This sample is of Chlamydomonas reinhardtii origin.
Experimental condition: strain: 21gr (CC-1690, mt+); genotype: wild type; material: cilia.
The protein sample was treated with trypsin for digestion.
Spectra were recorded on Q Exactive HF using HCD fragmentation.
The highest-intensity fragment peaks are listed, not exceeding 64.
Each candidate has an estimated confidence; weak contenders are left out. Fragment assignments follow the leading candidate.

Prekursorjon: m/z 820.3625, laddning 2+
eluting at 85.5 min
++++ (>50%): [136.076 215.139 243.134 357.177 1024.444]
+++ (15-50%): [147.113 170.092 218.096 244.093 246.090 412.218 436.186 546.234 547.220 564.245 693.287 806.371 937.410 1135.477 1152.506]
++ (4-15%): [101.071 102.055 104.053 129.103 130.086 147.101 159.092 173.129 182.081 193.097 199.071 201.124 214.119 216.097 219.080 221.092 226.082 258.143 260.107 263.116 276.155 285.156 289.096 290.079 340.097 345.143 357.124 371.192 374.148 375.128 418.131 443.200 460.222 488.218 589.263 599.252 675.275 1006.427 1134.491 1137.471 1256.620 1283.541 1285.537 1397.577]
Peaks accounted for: imm(Q) (101.07), imm(E) (102.06), imm(M) (104.05), y1-H2O (129.10), y1-NH3 (130.09), y1 (147.11), a2 (215.14), internal QS (216.10), internal NM-CO (218.10), internal SM (219.08), internal EN-H2O (226.08), b2 (243.13), internal EN (244.09), internal NM (246.09), y2-H2O (258.14), internal MQ (260.11), y2 (276.16), internal QC(+57.02) (289.10), internal C(+57.02)E (290.08), b3 (357.18), internal LEQ (371.19), internal NMQ (374.15), y3 (436.19), a4 (460.22), b4 (488.22), y4-H2O (546.23), y4-NH3 (547.22), y4 (564.25), b5-NH3 (599.25), y5-H2O (675.28), y5 (693.29), y6 (806.37), y7 (937.41), y8-H2O (1006.43), y8 (1024.44), y9-H2O (1134.49), y9-NH3 (1135.48), y9 (1152.51), y10 (1283.54), y11 (1397.58)
First choice: LENMQSMLEQC(+57.02)EK, 0.99
Formula: C65H110N18O25S3
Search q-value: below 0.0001